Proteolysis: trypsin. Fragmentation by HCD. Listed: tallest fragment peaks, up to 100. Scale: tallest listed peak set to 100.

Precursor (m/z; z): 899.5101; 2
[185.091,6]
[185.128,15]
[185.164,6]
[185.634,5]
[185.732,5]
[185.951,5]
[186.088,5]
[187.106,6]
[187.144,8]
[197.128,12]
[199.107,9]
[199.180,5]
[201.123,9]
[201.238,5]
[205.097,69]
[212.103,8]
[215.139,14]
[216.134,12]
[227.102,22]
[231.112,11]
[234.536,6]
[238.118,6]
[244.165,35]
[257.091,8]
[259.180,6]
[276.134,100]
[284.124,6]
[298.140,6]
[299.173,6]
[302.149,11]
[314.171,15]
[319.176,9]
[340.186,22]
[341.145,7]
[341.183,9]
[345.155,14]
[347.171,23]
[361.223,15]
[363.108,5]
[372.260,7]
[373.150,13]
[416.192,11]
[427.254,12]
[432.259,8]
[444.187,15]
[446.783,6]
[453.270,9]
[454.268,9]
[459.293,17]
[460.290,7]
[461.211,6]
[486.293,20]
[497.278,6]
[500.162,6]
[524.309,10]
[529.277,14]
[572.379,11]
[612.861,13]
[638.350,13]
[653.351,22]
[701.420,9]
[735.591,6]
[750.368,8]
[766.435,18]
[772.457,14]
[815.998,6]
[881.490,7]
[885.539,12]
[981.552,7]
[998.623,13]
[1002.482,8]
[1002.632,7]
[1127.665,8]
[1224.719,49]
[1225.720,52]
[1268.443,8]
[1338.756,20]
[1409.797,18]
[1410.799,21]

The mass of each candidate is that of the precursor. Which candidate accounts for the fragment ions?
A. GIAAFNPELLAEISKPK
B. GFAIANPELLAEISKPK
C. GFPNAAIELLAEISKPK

Option B. Compare the matched b and y ions: 12 for A, 15 for B and 12 for C.

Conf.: 99%
Assigned peaks: 276.134 = b3, 205.097 = b2, 1225.720 = y11 13C, 1224.719 = y11, 244.165 = y2, 340.186 = internal-PEL, 653.351 = internal-PELLAE, 1410.799 = y13 13C, 1338.756 = y12, 1409.797 = y13, 459.293 = y4, 314.171 = internal-LAE, 772.457 = y7, 998.623 = y9, 612.861 = y11++, 427.254 = internal-ELLA, 885.539 = y8, 572.379 = y5, 524.309 = internal-PELLA, 453.270 = internal-PELL, 701.420 = y6, 1127.665 = y10, 372.260 = y3, 341.145 = internal-NPE, 299.173 = internal-IAN